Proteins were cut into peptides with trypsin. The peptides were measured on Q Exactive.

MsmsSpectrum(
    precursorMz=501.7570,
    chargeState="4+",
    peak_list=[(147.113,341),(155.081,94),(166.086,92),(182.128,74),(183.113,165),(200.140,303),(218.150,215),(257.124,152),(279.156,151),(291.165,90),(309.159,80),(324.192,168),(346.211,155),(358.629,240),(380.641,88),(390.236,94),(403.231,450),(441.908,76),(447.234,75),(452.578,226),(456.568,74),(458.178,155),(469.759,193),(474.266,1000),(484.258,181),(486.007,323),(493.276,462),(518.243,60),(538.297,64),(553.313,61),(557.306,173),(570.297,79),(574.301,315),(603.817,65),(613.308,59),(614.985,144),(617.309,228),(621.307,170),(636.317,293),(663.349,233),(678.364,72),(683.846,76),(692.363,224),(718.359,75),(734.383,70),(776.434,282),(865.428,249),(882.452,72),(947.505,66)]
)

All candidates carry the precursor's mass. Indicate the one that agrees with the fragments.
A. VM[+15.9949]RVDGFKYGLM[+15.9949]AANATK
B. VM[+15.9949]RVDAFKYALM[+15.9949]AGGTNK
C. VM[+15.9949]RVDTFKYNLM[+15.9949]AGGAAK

C, sequence VM[+15.9949]RVDTFKYNLM[+15.9949]AGGAAK.

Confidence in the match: 99%
Fragment matches: 147.113 -> y1+, 183.113 -> b2-CH4SO+, 200.140 -> y2-H2O+, 218.150 -> y2+, 257.124 -> AGGA internal, 309.159 -> b5++, 346.211 -> y4+, 403.231 -> y5+, 474.266 -> y6+, 518.243 -> M[+15.9949]RVD internal, 538.297 -> y11-CH4SO++, 553.313 -> b5-CH4SO+, 557.306 -> y7-CH4SO+, 570.297 -> y11++, 617.309 -> b5+, 621.307 -> y7+, 683.846 -> b11-NH3++, 692.363 -> b11++, 718.359 -> b6+, 734.383 -> y8+, 865.428 -> b7+